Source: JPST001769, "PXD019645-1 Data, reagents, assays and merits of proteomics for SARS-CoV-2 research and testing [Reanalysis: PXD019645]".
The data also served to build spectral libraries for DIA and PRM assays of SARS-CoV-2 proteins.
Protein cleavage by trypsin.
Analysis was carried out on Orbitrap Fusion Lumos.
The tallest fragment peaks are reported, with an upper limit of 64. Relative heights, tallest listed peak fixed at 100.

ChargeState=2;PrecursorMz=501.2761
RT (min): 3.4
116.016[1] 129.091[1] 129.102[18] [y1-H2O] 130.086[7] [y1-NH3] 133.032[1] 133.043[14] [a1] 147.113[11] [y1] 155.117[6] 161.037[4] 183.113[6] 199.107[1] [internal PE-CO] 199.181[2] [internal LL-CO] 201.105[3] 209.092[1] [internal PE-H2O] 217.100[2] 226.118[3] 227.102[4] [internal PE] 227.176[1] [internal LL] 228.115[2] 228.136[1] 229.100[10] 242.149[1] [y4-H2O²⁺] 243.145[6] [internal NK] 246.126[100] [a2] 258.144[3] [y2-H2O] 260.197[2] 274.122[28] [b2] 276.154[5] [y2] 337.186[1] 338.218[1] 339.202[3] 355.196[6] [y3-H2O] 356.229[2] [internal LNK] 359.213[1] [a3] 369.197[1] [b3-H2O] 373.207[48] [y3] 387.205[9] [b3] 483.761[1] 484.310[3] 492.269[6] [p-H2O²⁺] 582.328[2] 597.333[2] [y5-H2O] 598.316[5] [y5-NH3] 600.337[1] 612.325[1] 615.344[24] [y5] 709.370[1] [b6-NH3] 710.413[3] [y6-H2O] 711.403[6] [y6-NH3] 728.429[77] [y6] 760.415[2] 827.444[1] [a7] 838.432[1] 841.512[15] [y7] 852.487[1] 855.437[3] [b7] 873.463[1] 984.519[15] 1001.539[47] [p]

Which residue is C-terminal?
K = lysine.

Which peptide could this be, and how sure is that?
C(cam)LLNKPEK, 0.99

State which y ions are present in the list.
y1, y2, y3, y5, y6 and y7.

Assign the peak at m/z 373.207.
m/z 373.207 is y3: the last 3 residues (PEK), charge 1+.

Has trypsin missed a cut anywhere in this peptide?
None.